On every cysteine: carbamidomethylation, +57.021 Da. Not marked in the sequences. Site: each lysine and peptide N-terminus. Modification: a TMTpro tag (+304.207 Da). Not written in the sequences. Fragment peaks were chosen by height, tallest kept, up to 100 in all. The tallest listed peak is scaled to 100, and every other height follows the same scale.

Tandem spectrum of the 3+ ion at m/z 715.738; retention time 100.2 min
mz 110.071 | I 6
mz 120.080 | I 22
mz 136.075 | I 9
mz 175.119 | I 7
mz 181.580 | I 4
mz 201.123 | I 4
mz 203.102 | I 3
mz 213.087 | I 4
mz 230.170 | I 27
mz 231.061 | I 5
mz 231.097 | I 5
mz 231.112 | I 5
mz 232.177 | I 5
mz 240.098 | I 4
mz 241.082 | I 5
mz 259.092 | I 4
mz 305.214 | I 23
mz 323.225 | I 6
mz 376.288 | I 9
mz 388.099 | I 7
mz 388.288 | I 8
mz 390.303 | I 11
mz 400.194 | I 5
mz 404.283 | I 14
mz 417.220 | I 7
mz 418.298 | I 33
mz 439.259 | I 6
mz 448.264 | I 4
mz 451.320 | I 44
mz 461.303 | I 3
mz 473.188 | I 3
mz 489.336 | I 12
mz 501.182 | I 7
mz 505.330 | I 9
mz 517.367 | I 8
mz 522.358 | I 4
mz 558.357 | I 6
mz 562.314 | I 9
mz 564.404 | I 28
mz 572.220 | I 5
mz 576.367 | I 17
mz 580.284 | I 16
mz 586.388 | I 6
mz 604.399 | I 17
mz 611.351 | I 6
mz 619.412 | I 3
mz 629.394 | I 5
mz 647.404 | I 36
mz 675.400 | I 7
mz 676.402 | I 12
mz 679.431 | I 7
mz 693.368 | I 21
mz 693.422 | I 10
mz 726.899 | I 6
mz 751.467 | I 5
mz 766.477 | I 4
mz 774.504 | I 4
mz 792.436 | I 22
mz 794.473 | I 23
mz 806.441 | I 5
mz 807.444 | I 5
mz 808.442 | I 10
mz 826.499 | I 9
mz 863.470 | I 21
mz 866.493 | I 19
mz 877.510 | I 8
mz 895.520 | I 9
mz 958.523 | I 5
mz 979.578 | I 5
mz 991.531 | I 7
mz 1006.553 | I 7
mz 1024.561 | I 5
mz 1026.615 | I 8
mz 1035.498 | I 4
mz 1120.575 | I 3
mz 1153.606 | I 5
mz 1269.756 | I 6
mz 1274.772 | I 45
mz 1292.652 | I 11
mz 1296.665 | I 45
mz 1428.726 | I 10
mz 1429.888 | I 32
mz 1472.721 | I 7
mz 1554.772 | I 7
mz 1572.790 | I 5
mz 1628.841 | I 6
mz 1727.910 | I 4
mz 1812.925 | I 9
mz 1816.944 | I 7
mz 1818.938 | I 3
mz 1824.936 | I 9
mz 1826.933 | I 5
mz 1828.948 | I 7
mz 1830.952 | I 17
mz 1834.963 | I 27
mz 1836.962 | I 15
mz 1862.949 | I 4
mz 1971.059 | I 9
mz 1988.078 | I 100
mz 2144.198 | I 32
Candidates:
#1 LVSIGAEEIVDGNAK, carrying a sodium ion in place of a proton (+21.982 Da) at an undetermined site [90%]
From protein: Alpha-actinin-4 (Actn4, P57780)
Residues: 127-141
Fragment assignments: 451.320 y1, 418.298 b1, 305.214 intact tag, 604.399 b3, 390.303 a1, 1428.726 y11, 693.422 y4, 505.330 y2-NH3, 517.367 b2, 586.388 b3-H2O, 1628.841 y13, 1153.606 y8-H2O, 1727.910 y14, 522.358 y2, 774.504 b5

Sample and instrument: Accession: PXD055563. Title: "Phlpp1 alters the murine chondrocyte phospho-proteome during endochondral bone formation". Origin (species): Mus musculus. Conditions of this sample: material: chondrocytes; extract: total protein (unenriched); fraction: 05. Enzyme: trypsin. MS/MS acquired on Orbitrap Fusion Lumos.